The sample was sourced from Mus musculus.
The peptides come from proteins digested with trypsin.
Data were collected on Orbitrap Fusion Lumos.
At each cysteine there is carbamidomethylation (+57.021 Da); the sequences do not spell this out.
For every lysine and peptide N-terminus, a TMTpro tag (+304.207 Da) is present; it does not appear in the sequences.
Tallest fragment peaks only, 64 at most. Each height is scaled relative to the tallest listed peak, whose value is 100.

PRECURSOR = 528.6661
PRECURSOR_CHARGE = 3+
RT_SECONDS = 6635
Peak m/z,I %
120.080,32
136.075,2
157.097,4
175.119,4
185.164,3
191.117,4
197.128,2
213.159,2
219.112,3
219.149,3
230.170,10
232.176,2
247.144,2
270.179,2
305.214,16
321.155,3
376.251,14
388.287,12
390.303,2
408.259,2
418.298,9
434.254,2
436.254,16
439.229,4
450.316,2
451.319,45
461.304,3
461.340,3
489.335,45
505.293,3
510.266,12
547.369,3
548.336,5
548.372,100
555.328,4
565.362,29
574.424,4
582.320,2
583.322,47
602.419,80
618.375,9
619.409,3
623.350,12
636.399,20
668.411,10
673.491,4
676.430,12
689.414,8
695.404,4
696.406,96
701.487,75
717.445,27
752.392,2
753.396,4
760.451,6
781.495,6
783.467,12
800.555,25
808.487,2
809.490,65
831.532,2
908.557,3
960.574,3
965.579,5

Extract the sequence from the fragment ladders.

Since the precursor at m/z 528.6661 has charge 3+, its neutral mass is 1582.976 Da.

The y series is read from the C-terminus and starts from water plus a proton (19.018):
y1 451.319: +432.301 = K(+304.21)
y2 548.372: +97.053 = P
y3 619.409: +71.037 = A
y4 676.430: +57.021 = G
MH+ exceeds the last y ion by 907.55, corresponding to an unread stretch

b ions in order from the N-terminus, measured from a proton (1.007):
b1 436.254: +435.247 = M with the terminal +304.21
b2 583.322: +147.068 = F
b3 696.406: +113.084 = L/I
b4 809.490: +113.084 = L/I
b5 908.557: +99.067 = V
b6 965.579: +57.022 = G
Last b ion to MH+ minus water: 600.39 = an unread stretch

Peptide match MFLLVGAPK; calc. mass 1582.977 Da. The mass differences alone cannot distinguish L from I.

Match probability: 0.99
Fragment matches: imm. F at 120.08, internal VG at 157.10, internal LV-CO at 185.16, internal LV at 213.16, internal LVG at 270.18, cleaved tag at 305.21, a_1 at 408.26, b_1 at 436.25, y_1 at 451.32, y_2 at 548.37, a_2 at 555.33, b_2 at 583.32, y_3 at 619.41, a_3 at 668.41, y_4 at 676.43, b_3 at 696.41, a_4 at 781.50, b_4 at 809.49, b_5 at 908.56, b_6 at 965.58
Likely interfering peptide: LALDIEIATYR, charge 3, m/z 527.98; its peaks: y_1 at 175.12, y_3 at 439.23, b_2 at 489.34, y_4 at 510.27, b_3 at 602.42, y_5 at 623.35, b_4 at 717.45, y_6 at 752.39